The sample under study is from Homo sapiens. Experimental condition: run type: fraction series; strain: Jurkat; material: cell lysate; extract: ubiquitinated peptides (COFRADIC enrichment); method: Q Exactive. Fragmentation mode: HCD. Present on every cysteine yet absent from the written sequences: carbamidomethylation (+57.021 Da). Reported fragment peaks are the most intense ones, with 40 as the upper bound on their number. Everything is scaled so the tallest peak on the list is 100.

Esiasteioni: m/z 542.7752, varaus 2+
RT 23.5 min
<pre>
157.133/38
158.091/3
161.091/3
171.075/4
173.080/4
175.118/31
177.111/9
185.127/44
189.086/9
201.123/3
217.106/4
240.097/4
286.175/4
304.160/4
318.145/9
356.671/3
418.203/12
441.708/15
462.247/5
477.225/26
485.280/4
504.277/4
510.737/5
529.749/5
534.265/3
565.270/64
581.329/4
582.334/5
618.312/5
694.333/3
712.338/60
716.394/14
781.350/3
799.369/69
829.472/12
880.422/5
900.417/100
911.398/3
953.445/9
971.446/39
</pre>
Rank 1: LATSFFNER
ID confidence: near certain
Lower-ranked matches: none close
Modified residues: none
Elemental formula: C49H73N13O15
Mass error: +0.9 ppm
Intensity explained: 84%
Bonds covered: 8 of 8
Source protein: ATP-dependent RNA helicase DDX3X (DDX3X, O00571)
Protein positions: 540-548
Order not shown by the fragments: none
Marked peaks: 175.118: y1 +R | 304.160: y2 +E | 418.203: y3 +N | 565.270: y4 +F | 712.338: y5 +F | 356.671: y5++ | 799.369: y6 +S | 900.417: y7 +T | 971.446: y8 +A | 185.127: b2 +LA | 286.175: b3 +T | 158.091: y1-NH3 | 694.333: y5-H2O | 441.708: y7-H2O++ | 953.445: y8-H2O | 477.225: y8-H2O++ | 157.133: a2 | 534.265: precursor-NH3++ | 161.091: int(TS-CO) | 171.075: int(TS-H2O) | 189.086: int(TS)